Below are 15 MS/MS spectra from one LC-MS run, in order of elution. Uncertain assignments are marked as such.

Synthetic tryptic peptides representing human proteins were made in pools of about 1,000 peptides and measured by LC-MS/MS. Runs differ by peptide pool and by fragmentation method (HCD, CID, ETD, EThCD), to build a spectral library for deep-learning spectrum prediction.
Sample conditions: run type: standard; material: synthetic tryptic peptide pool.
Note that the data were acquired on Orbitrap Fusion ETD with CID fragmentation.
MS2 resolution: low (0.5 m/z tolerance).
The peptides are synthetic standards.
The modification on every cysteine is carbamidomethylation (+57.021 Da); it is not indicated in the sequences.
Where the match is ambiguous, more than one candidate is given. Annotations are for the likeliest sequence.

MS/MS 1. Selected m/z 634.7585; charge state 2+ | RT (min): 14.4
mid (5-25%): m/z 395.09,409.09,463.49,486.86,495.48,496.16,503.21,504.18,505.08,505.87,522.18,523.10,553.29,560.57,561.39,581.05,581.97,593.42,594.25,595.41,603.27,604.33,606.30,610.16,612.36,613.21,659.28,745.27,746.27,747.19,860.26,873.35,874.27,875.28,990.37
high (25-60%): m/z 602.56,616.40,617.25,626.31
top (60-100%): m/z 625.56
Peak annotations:
625.56  prec-H2O^2
522.18  y4
553.29  y9^2
659.28  y5
747.19  b6
409.09  y3
875.28  y7
610.16  b5
860.26  b7
Leading candidate: YDDTN(deam)HIM(ox)DK
Est. probability: 25%
Alternative assignments: none in contention

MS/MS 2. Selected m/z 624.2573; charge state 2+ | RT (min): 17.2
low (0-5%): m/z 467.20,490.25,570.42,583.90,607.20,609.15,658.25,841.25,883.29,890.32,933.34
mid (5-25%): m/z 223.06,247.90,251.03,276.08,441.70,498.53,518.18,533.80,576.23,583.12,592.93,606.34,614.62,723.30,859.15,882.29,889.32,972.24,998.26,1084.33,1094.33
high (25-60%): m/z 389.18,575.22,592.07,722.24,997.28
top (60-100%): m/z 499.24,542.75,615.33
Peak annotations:
615.33  prec-H2O^2
499.24  y8^2
542.75  y9^2
997.28  y8
722.24  y6
575.22  y5
389.18  y3
276.08  y2
882.29  y7
441.70  y7^2
998.26  y8 iso1
251.03  b2
223.06  a2
723.30  y6 iso1
1084.33  y9
576.23  y5 iso1
859.15  b7
972.24  b8
518.18  y4
533.80  y9-H2O^2
841.25  b7-H2O
883.29  y7 iso1
490.25  y8-H2O^2
Leading candidate: YSN(deam)CM(ox)GEITR
Est. probability: 99%
Alternative assignments: none in contention
Chemical formula: C49H78N14O20S2; Precursor error: +3.4 ppm; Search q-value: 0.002

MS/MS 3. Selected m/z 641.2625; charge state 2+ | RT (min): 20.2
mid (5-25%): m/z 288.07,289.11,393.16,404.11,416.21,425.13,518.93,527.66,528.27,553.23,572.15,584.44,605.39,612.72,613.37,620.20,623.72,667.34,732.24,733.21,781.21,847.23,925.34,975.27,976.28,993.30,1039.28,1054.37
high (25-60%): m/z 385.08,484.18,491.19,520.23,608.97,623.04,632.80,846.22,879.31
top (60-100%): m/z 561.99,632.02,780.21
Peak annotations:
632.02  prec-H2O^2
780.21  y6
520.23  y8^2
385.08  b3-H2O
491.19  y4
484.18  b4-H2O
879.31  y7
620.20  y5
404.11  y3
975.27  b8-H2O
289.11  y2
781.21  y6 iso1
1039.28  y8
993.30  b8
Leading candidate: ELCVCESN(deam)NR
Est. probability: 98%
Alternative assignments: none in contention
Chemical formula: C48H80N16O21S2; Precursor error: -1.6 ppm; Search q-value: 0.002

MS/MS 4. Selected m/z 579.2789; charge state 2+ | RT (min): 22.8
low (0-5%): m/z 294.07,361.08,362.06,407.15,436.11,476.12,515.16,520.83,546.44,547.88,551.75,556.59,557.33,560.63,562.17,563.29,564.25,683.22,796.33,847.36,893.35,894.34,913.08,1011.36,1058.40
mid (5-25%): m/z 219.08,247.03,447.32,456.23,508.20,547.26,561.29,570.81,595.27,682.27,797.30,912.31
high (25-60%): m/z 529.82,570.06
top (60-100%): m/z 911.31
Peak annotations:
911.31  y8
570.06  prec-H2O^2
529.82  y9^2
219.08  a2
912.31  y8 iso1
247.03  b2
456.23  y8^2
682.27  y6
595.27  y5
508.20  y4
476.12  b4
796.33  y7
893.35  y8-H2O
847.36  b8-NH3
407.15  y3
294.07  y2
1058.40  y9
1011.36  b9
683.22  y6 iso1
362.06  b3
Leading candidate: VFN(deam)NSSTLM(ox)K
Est. probability: 60%
Alternative assignments: VFNN(deam)SSTLM(ox)K [40%]

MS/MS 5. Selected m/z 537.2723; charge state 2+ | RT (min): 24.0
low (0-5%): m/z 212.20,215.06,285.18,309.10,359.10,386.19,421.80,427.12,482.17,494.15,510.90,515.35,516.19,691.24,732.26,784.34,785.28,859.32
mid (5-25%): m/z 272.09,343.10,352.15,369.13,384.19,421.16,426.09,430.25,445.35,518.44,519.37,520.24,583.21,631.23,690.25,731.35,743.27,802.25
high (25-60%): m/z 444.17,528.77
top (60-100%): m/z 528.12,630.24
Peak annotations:
528.12  prec-H2O^2
630.24  y5
444.17  b4
430.25  y7^2
272.09  y2
731.35  y6
631.23  y5 iso1
426.09  b4-H2O
802.25  b7
421.16  y7-H2O^2
343.10  b3
445.35  b4 iso1
369.13  y3-NH3
784.34  b7-H2O
859.32  y7
386.19  y3
732.26  y6 iso1
215.06  b2
Leading candidate: VDQTPFNPR
Est. probability: 99%
Alternative assignments: none in contention
Chemical formula: C47H72N14O15; Precursor error: -0.1 ppm; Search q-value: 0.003

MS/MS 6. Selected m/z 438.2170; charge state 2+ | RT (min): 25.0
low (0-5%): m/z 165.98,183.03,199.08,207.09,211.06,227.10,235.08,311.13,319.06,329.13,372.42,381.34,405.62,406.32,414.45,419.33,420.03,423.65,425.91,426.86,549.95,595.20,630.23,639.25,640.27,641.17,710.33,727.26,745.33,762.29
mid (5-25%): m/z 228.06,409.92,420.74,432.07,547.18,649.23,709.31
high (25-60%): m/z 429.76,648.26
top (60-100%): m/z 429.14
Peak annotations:
429.14  prec-H2O^2
648.26  y5
228.06  b2
649.23  y5 iso1
547.18  y4
432.07  y3
762.29  y6
211.06  b2-NH3
329.13  b3
Leading candidate: LNTDLYH
Est. probability: 99%
Alternative assignments: none in contention
Chemical formula: C39H58N10O13; Precursor error: +1.1 ppm; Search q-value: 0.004

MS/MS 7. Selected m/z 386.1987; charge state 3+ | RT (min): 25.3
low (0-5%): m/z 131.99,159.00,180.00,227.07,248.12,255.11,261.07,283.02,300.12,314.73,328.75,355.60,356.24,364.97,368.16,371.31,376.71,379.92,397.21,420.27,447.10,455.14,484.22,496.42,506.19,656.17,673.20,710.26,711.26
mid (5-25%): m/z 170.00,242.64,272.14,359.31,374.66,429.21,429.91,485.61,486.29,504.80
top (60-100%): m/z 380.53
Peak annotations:
380.53  prec-H2O^3
429.21  y7^2 or b3-H2O
485.61  y8^2
242.64  y4^2
272.14  a2
355.60  y6^2
300.12  b2
484.22  y4
710.26  y6
420.27  y7-H2O^2
447.10  b3
711.26  y6 iso1
Leading candidate: WLM(ox)PEVHTK
Est. probability: 99%
Alternative assignments: none in contention
Chemical formula: C53H81N13O14S; Precursor error: -0.3 ppm; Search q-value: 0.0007

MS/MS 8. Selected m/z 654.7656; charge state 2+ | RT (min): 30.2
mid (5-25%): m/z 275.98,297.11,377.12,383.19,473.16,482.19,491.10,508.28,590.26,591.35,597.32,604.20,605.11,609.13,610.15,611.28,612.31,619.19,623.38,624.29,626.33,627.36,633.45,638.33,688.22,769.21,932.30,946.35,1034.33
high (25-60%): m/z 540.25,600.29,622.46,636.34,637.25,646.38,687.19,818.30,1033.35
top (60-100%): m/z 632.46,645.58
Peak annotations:
645.58  prec-H2O^2
1033.35  y8
818.30  y6
687.19  y5
540.25  y4
377.12  y3
1034.33  y8 iso1
946.35  y7
597.32  y9^2
275.98  b2
932.30  b7
473.16  b4-H2O
769.21  b6
688.22  y5 iso1
605.11  b5-NH3
604.20  b5-H2O
491.10  b4
Leading candidate: N(deam)CSQMFYTEK
Est. probability: 99%
Alternative assignments: none in contention
Chemical formula: C55H81N13O20S2; Precursor error: +0.3 ppm; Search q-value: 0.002

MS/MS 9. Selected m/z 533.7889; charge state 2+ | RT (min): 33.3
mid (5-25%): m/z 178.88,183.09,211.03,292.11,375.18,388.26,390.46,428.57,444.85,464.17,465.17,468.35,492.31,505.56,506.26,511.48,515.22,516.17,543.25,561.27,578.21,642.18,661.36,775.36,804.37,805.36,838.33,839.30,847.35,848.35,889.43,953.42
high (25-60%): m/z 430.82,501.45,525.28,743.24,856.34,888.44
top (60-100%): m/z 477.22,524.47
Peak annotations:
477.22  y8^2
524.47  prec-H2O^2
888.44  b8
743.24  y6
856.34  y7
178.88  y1
775.36  b7
506.26  b5-H2O
889.43  b8 iso1
444.85  b8^2
839.30  y7-NH3
543.25  y4
642.18  y5
468.35  y8-H2O^2
211.03  b2
838.33  y7-H2O
428.57  y7^2
661.36  b6
292.11  y2
953.42  y8
183.09  a2
Leading candidate: LPITVHNIC
Est. probability: 99%
Alternative assignments: none in contention
Chemical formula: C47H79N13O13S; Precursor error: -0.8 ppm; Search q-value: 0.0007

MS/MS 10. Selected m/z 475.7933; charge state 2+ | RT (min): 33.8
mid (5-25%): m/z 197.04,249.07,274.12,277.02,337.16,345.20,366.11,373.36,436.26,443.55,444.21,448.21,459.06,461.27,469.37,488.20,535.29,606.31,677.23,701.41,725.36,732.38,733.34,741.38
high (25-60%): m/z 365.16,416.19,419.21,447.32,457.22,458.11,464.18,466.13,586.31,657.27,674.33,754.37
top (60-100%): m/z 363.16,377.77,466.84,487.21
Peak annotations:
466.84  prec-H2O^2
487.21  y5
377.77  y8^2
464.18  b5
365.16  b4
586.31  y6
416.19  y4
657.27  y7
754.37  y8
535.29  b6
345.20  y3
488.20  y5 iso1
274.12  y2
436.26  a5
197.04  b2
606.31  b7
677.23  b8
337.16  a4
366.11  b4 iso1
Leading candidate: (+26)-LGPAVAAAVR
Est. probability: 80%
Alternative assignments: none in contention

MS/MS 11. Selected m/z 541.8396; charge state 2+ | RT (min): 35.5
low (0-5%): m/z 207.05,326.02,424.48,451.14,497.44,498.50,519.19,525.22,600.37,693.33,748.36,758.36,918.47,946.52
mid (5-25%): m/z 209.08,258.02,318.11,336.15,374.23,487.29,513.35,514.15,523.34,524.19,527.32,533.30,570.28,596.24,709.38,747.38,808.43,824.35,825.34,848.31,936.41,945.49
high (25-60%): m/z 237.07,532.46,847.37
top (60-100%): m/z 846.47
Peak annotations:
846.47  y7
532.46  prec-H2O^2
847.37  y7 iso1
237.07  b2
209.08  a2
747.38  y6
945.49  y8
709.38  b6
808.43  b7
318.11  b3-H2O
258.02  y2-NH3
487.29  y4
936.41  b8
596.24  b5
336.15  b3
918.47  b8-H2O
600.37  y5
748.36  y6 iso1
946.52  y8 iso1
Leading candidate: HVVFLIVQK
Est. probability: 99%
Alternative assignments: none in contention
Chemical formula: C53H87N13O11; Precursor error: -0.1 ppm; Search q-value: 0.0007

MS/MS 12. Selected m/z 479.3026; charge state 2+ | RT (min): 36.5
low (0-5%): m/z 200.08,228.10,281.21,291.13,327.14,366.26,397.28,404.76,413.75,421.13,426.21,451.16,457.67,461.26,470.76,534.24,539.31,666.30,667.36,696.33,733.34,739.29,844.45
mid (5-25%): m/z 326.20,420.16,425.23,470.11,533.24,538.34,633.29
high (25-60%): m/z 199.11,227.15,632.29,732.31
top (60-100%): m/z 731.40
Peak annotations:
731.40  y7
227.15  b2
632.29  y6
732.31  y7 iso1
199.11  a2
533.24  y5
326.20  b3
420.16  y4
425.23  b4
633.29  y6 iso1
538.34  b5
366.26  y7^2
291.13  y3
534.24  y5 iso1
667.36  b6
397.28  a4
844.45  y8
413.75  y8-H2O^2
426.21  b4 iso1
539.31  b5 iso1
421.13  y4 iso1
Leading candidate: LIVVLESGK
Est. probability: 99%
Alternative assignments: none in contention
Chemical formula: C44H80N10O13; Precursor error: +0.0 ppm; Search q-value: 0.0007

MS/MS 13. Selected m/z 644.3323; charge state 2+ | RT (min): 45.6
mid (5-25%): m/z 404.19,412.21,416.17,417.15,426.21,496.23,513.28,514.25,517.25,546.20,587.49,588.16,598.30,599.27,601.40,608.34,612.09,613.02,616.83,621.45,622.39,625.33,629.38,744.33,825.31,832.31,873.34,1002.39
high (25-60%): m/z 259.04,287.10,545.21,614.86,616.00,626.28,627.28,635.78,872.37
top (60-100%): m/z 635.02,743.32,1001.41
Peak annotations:
743.32  y6
635.02  prec-H2O^2
1001.41  y8
545.21  b4
872.37  y7
259.04  a2
287.10  b2
416.17  b3
744.33  y6 iso1
1002.39  y8 iso1
517.25  y4
546.20  b4 iso1
404.19  y3
873.34  y7 iso1
629.38  y5-NH3
417.15  b3 iso1
Leading candidate: (+26)-LFEEPELTQR
Est. probability: 80%
Alternative assignments: none in contention

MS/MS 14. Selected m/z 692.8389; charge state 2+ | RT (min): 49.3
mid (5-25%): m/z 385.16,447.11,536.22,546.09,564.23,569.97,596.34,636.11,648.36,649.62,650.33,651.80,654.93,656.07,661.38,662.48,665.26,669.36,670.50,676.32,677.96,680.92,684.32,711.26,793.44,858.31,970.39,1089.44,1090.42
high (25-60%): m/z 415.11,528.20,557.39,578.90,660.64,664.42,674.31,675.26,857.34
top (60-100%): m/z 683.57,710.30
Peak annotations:
683.57  prec-H2O^2
710.30  y6
675.26  b4
857.34  y7
528.20  b3
578.90  y9^2
415.11  b2
970.39  y8
711.26  y6 iso1
676.32  b4 iso1
596.34  y5-NH3
858.31  y7 iso1
385.16  y3
Leading candidate: (ac)-WWLM(ox)PEVHTK
Est. probability: 90%
Alternative assignments: none in contention
Chemical formula: C66H93N15O16S; Precursor error: -0.9 ppm; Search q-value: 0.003

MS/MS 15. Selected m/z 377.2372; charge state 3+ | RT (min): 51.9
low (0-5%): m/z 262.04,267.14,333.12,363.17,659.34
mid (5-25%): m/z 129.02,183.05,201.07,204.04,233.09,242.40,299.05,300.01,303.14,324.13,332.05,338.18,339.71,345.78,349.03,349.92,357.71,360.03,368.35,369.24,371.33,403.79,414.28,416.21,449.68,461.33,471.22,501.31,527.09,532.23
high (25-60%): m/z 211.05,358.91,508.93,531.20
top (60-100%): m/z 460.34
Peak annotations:
460.34  y8^2
211.05  b2
531.20  y5
371.33  prec-H2O^3
183.05  a2
324.13  b3
303.14  y3
357.71  b6^2
403.79  y7^2
129.02  y1-H2O
416.21  y4
300.01  b5^2
414.28  b7^2
204.04  y2
532.23  y5 iso1
471.22  b4
659.34  y6
Leading candidate: (+26)-LAIFKDLVGK
Est. probability: 75%
Alternative assignments: none in contention